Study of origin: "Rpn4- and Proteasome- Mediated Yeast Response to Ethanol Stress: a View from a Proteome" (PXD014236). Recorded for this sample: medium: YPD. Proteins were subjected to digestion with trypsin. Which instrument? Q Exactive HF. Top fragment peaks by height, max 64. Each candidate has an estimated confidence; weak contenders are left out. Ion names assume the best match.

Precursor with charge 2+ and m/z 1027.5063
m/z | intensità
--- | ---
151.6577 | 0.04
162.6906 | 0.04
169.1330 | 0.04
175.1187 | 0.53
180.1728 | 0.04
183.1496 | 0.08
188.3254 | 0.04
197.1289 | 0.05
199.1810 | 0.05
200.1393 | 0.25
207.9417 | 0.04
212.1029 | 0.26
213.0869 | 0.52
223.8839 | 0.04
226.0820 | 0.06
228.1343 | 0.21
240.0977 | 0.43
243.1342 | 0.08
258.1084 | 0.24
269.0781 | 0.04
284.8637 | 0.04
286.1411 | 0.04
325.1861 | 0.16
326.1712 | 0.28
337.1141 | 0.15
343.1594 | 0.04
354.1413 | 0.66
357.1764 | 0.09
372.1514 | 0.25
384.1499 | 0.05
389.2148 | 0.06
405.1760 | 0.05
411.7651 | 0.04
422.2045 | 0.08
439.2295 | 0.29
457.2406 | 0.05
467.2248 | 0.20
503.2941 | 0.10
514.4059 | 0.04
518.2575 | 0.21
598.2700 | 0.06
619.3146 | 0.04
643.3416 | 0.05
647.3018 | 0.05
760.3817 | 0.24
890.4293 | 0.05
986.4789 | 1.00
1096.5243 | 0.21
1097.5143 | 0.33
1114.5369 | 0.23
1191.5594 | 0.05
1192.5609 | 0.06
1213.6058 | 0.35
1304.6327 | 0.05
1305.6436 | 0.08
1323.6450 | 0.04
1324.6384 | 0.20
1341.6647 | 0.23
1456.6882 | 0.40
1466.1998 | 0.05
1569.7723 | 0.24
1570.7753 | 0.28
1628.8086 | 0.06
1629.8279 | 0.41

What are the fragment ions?
175.1187 → y1 +R
389.2148 → y3 +VD
518.2575 → y4 +E
647.3018 → y5 +E
760.3817 → y6 +I
986.4789 → y8 +PE
1114.5369 → y9 +Q
1213.6058 → y10 +V
1341.6647 → y11 +Q
1456.6882 → y12 +D
1569.7723 → y13 +L
258.1084 → b2 +EQ
372.1514 → b3 +N
1096.5243 → y9-H2O
1097.5143 → y9-NH3
1323.6450 → y11-H2O
1324.6384 → y11-NH3
240.0977 → b2-H2O
354.1413 → b3-H2O
467.2248 → b4-H2O
200.1393 → int(NI-CO)
228.1343 → int(NI)
243.1342 → int(EI)
325.1861 → int(VQP)
343.1594 → int(DQV)
357.1764 → int(LDQ)
598.2700 → int(PEIEE)
1570.7753 → y13 M+1

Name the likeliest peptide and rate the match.
EQNILDQVQPEIEEVDR, very strong

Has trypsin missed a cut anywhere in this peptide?
No missed sites.

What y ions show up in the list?
y1, y3, y4, y5, y6, y8, y9, y10, y11, y12 and y13.

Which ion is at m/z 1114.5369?
Peak m/z 1114.5369 -> y9: the last 9 residues (QPEIEEVDR), charge 1+.